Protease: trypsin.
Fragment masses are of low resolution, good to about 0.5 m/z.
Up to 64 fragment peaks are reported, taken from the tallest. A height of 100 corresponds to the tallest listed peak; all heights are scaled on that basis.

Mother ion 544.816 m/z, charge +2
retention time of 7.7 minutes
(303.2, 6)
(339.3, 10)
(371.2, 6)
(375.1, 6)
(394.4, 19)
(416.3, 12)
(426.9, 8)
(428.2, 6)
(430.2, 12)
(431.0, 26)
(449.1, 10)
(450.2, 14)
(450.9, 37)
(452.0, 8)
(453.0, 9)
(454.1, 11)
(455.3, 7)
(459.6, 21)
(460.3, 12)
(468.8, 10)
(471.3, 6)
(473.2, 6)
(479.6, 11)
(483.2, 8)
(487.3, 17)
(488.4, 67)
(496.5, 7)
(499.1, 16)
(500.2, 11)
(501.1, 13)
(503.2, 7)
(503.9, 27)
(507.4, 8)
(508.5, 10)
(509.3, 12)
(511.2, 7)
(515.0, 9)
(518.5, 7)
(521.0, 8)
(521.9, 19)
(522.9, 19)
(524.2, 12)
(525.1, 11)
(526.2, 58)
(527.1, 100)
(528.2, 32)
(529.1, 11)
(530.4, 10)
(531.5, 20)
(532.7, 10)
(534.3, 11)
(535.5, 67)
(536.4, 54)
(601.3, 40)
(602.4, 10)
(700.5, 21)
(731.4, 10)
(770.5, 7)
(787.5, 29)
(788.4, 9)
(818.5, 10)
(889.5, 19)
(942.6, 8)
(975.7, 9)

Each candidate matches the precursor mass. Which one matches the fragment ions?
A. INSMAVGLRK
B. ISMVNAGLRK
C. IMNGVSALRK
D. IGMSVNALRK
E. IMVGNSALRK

Answer D: IGMSVNALRK.

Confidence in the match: 99%
Peak assignments: 303.2 = y2 | 416.3 = y3 | 487.3 = y4 | 601.3 = y5 | 700.5 = y6 | 787.5 = y7 | 394.4 = y7(2+) | 975.7 = y9 | 942.6 = b9 | 770.5 = y7-NH3 | 450.9 = y8-H2O(2+) | 371.2 = b4-H2O | 471.3 = b5-NH3 | 488.4 = b5 or y9(2+) | 535.5 = prec-H2O(2+) | 788.4 = y7 iso1